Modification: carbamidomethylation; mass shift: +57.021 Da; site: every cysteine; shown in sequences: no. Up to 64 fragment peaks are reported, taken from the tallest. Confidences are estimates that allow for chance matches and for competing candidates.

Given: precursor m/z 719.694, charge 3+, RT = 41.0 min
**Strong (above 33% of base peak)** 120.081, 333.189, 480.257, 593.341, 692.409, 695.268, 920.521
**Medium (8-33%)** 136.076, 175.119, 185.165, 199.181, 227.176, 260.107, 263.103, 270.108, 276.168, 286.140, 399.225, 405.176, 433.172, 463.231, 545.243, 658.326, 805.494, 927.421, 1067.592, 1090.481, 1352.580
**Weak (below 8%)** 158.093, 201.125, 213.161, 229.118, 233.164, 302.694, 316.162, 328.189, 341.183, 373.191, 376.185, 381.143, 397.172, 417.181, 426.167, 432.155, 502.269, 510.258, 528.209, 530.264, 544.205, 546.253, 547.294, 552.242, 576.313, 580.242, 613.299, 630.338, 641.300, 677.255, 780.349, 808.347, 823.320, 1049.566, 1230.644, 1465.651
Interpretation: ILGDMQPGDYFDLVLFGTR
Probability: 99%
Bonds covered: 14 of 18
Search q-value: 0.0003
Taxon: Homo sapiens
Neutral mass: 2156.060 Da
Residues whose order the peaks leave open: G3-D4, P7-D9
Explained peaks:
ion	m/z
y5+	593.341
y4+	480.257
int PGDYFD	695.268
y6+	692.409
y8+	920.521
immonium F	120.081
y3+	333.189
immonium Y	136.076
int PGD	270.108
y7+	805.494
b6+	658.326
y1+	175.119
y9+	1067.592
a2+	199.181
y4-NH3+	463.231
b12+	1352.580
int FD	263.103
b10+	1090.481
int LGD	286.140
b2+	227.176
b4+	399.225
int LV-CO	185.165
int PGDY	433.172
int MQ	260.107
b9+	927.421
y2+	276.168
y3-NH3+	316.162
y1-NH3+	158.093
b6-NH3+	641.300
b5+	530.264
y5-NH3+	576.313
int DYF	426.167
int LGDM	417.181
int FDL	376.185
a5+	502.269
int DL-CO	201.125
int LV	213.161
int DL	229.118
y10+	1230.644
int DLV	328.189
b13+	1465.651
int GDMQ	432.155
int PGDYF	580.242
y9-H2O+	1049.566

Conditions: Source organism: Homo sapiens. Sample conditions: material: serum; clinical group: HLA-conferred type 1 diabetes risk. Protein digestion was performed with trypsin. The peptide ions were fragmented by HCD; the mass spectrometer was Q Exactive HF.